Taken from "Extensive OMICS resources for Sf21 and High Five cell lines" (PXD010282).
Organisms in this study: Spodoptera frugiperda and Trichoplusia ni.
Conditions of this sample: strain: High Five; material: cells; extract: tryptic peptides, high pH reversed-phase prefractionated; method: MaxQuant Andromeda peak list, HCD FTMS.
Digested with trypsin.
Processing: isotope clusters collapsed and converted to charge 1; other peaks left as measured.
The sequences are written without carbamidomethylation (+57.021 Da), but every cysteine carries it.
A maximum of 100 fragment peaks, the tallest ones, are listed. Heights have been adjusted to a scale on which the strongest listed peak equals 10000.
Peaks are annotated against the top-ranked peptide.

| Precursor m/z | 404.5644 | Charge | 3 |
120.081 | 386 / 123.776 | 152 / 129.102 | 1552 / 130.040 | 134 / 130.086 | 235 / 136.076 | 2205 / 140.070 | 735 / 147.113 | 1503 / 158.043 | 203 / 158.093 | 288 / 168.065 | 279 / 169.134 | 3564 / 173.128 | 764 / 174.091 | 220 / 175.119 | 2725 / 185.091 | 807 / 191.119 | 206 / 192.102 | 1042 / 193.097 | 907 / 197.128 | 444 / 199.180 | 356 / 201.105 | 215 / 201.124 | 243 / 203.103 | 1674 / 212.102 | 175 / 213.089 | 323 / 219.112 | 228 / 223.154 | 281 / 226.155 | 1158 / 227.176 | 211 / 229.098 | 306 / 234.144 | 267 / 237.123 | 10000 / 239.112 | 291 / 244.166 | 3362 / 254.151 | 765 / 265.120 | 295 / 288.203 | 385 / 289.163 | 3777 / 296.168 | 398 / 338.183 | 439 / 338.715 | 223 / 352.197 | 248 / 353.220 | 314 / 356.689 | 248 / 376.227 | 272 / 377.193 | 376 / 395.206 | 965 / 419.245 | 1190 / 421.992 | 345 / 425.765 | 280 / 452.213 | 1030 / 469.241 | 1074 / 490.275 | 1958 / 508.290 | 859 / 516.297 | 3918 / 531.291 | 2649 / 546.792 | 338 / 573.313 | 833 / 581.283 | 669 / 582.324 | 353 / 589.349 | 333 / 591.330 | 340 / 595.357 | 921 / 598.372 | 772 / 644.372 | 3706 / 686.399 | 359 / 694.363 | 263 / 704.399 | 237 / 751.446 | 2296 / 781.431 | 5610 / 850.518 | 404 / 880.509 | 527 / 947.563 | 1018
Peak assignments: y1-H2O 129.102 | y1-NH3 130.086 | imm. Y 136.076 | y1 147.113 | y2-H2O 226.155 | a2 237.123 | y2 244.166 | internal PVG 254.151 | b2 265.120 | internal VHT 338.183 | y6-H2O++ 338.715 | internal HTL 352.197 | internal PVGV 353.220 | y7++ 376.227 | internal GVHT 395.206 | y8++ 425.765 | internal PVGVH 490.275 | internal PVGVHT 591.330 | y5 595.357 | y7 751.446 | y8 850.518 | y9 947.563
Hits:
1. TYPVGVHTLPK: almost certain
Modified residues: none; Precursor mass error: +0.3 ppm; Bonds covered: 6 of 10; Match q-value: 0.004; Protein: Adenosylhomocysteinase (LOC113493478, A0A7E5VG48); Organism: Trichoplusia ni; Precursor neutral mass: 1210.671 Da; Termini: one end was not made by the enzyme